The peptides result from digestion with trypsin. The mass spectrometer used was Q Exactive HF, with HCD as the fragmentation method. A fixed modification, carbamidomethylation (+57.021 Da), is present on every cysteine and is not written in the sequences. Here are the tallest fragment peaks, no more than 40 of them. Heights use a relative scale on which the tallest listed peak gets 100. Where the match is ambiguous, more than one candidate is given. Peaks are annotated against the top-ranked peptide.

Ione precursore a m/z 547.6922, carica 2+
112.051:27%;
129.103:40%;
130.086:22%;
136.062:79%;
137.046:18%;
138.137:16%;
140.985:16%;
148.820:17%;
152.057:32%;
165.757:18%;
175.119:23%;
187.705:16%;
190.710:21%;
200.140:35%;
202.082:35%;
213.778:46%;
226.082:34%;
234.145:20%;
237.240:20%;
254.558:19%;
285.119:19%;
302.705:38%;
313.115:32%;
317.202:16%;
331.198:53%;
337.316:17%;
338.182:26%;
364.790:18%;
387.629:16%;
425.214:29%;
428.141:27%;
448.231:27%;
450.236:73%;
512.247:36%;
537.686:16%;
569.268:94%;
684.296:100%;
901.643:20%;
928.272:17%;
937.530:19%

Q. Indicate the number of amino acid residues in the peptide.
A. 9 residues in total.

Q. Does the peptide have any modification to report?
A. Yes (phosphorylation on S2).

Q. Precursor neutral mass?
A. Evaluating 2 × (m/z − 1.00728) gives 1093.370 Da.

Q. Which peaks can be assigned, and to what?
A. {"175.119": "y1 +R", "338.182": "y2 +Y", "425.214": "y3 +S", "512.247": "y4 +S", "569.268": "y5 +G", "684.296": "y6 +D", "313.115": "b3-H3PO4", "428.141": "b4-H3PO4"}

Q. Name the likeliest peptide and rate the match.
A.
  DS(ph)QDGSSYR | 0.99

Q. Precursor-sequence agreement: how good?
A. Using the theoretical m/z of 547.6930, one obtains an error of -1.4 ppm.

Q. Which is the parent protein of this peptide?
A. LIM and SH3 domain protein 1 (LASP1, Q14847), residues 145 to 153.

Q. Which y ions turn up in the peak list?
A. y1, y2, y3, y4, y5 and y6.

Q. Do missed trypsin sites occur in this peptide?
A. None present.